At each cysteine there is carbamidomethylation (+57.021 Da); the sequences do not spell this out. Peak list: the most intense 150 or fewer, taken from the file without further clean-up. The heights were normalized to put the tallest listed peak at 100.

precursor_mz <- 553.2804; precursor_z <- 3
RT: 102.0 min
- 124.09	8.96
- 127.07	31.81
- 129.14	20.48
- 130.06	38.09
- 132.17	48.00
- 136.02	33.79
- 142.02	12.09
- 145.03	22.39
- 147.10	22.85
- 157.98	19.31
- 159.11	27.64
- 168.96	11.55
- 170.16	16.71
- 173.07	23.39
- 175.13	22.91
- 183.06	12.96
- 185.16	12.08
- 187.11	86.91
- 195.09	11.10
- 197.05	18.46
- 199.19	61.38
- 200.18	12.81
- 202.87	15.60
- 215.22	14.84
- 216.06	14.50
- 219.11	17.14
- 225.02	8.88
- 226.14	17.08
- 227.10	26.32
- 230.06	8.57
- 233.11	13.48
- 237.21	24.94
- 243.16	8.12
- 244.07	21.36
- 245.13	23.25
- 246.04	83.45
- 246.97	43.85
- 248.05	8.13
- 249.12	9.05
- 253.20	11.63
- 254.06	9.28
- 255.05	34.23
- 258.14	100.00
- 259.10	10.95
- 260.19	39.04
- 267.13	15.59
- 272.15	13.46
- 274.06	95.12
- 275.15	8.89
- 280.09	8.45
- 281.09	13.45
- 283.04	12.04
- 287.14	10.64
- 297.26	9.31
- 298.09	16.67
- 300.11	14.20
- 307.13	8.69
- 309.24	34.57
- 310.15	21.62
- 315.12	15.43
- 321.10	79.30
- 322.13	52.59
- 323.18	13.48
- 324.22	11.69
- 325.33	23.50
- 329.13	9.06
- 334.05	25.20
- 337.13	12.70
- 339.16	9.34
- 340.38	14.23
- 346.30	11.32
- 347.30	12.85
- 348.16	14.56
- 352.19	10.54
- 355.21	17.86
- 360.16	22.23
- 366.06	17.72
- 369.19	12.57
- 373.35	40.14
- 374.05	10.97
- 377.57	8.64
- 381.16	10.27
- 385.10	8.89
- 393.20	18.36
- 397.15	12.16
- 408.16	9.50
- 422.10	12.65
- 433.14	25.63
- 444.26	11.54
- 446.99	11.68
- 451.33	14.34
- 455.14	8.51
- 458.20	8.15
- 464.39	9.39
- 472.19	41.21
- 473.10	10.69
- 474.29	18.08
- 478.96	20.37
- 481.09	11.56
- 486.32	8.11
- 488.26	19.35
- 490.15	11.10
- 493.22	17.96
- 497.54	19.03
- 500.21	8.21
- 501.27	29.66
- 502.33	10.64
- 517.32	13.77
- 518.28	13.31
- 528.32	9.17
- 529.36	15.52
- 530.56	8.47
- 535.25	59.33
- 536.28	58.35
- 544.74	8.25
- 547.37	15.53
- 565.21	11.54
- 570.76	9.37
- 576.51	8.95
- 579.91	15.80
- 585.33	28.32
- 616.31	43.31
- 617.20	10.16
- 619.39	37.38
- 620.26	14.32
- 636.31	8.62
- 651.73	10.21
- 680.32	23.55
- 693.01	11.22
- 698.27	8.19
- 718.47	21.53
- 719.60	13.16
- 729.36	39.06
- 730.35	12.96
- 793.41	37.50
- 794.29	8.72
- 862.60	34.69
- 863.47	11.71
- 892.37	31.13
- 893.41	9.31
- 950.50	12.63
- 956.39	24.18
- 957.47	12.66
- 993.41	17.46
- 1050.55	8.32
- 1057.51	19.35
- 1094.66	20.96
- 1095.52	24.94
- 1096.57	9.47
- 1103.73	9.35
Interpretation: SWLLTTYLDKDM(+15.99)R
Chance of being right: 99%
Modified residues: oxidation on M12
Theoretical neutral mass: 1656.8181 Da
Bond coverage: 9 of 12
From protein: Plastid lipid-associated protein/fibrillin conserved domain-containing protein (LOC101266439, A0A3Q7HRQ8)
Residues: 312-324
Precursor neutral mass: 1656.819 Da
Peak annotations:
mz,ion
175.13,y1
565.21,y4
680.32,y5
793.41,y6
397.15,y6++
956.39,y7
478.96,y7++
1057.51,y8
529.36,y8++
579.91,y9++
636.31,y10++
693.01,y11++
274.06,b2
500.21,b4
246.04,a2
136.02,imm. Y
159.11,imm. W
794.29,y6 isotope
957.47,y7 isotope

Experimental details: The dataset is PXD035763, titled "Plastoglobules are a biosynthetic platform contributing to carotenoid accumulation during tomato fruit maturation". The sample under study is from Solanum lycopersicum. Proteins were subjected to digestion with trypsin. MS used: Orbitrap Exploris 480. Fragment masses are of low resolution, good to about 0.5 m/z.